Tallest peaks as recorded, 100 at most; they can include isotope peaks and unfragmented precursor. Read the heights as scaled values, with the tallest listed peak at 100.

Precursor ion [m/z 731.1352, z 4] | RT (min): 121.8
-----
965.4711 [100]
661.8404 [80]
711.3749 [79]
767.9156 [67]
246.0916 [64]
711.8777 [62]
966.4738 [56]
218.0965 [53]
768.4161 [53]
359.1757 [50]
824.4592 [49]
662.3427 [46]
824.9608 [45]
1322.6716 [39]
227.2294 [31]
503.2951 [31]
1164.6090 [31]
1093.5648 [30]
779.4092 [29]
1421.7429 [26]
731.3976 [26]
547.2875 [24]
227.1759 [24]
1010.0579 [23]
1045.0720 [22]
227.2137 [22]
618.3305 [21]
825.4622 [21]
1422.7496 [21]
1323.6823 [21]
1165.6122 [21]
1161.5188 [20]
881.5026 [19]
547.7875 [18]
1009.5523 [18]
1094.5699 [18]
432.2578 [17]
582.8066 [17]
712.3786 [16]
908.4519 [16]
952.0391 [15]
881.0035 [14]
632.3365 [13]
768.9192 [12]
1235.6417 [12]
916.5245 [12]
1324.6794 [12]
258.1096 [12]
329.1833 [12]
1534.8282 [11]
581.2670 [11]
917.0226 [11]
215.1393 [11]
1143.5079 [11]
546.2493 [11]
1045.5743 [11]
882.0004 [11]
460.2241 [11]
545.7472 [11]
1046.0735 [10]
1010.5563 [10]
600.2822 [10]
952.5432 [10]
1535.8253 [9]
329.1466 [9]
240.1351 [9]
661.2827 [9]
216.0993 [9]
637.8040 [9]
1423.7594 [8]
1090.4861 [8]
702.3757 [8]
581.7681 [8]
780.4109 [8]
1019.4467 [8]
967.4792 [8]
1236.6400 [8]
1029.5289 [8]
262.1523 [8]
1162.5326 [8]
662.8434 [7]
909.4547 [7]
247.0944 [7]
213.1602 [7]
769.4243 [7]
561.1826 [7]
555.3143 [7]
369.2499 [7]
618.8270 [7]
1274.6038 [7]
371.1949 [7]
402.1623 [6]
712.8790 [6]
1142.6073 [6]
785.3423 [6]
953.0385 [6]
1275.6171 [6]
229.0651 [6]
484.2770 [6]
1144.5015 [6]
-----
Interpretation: NMITGTSQADAALLIVSAAKGEFEAGISR
Posterior probability: 0.99
Mods: none
Formula: C125H209N35O43S
Monoisotopic mass: 2920.4964 Da
Error: +5.2 ppm
Bonds covered: 22 of 28
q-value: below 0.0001
Species: Danio rerio
Precursor neutral mass: 2920.512 Da
Explained peaks:
int IV 213.16
int IT 215.14
int SQ 216.10
a2 218.10
int LL 227.18
b2-NH3 229.07
b2 246.09
b2+i 247.09
int ADA 258.11
y2 262.15
int ADAA 329.15
int VSAA 329.18
b3 359.18
int AALL 369.25
int DAAL 371.19
int SQAD 402.16
y4 432.26
b4 460.22
y5 503.30
y10^2 547.29
y10^2+i 547.79
y11^2 582.81
b6-H2O 600.28
y12^2 618.33
y12^2+i 618.83
y6 632.34
y13^2 661.84
y13^2+i 662.34
y13^2+2i 662.84
y14-H2O^2 702.38
y14^2 711.37
y14^2+i 711.88
y14^2+2i 712.38
y14^2+3i 712.88
y15^2 767.92
y15^2+i 768.42
y15^2+2i 768.92
y15^2+3i 769.42
y7 779.41
y7+i 780.41
y16^2 824.46
y16^2+i 824.96
y16^2+2i 825.46
y17^2 881.00
y17^2+i 881.50
y17^2+2i 882.00
y8 908.45
y8+i 909.45
y18^2 916.52
y18^2+i 917.02
y19^2 952.04
y19^2+i 952.54
y19^2+2i 953.04
y9 965.47
y9+i 966.47
y9+2i 967.48
y20^2 1009.55
y20^2+i 1010.06
y20^2+2i 1010.56
b10 1019.45
y21^2 1045.07
y21^2+i 1045.57
y21^2+2i 1046.07
b11 1090.49
y10 1093.56
y10+i 1094.57
b12-H2O 1143.51
b12-H2O+i 1144.50
b12 1161.52
y11 1164.61
y11+i 1165.61
y12 1235.64
y12+i 1236.64
b13 1274.60
b13+i 1275.62
y13 1322.67
y13+i 1323.68
y13+2i 1324.68
y14 1421.74
y14+i 1422.75
y14+2i 1423.76
y15 1534.83
y15+i 1535.83

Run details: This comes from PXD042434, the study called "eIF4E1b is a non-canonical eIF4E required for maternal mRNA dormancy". The specimen is from Danio rerio. The protease used was trypsin. Tandem mass spectra were obtained by HCD.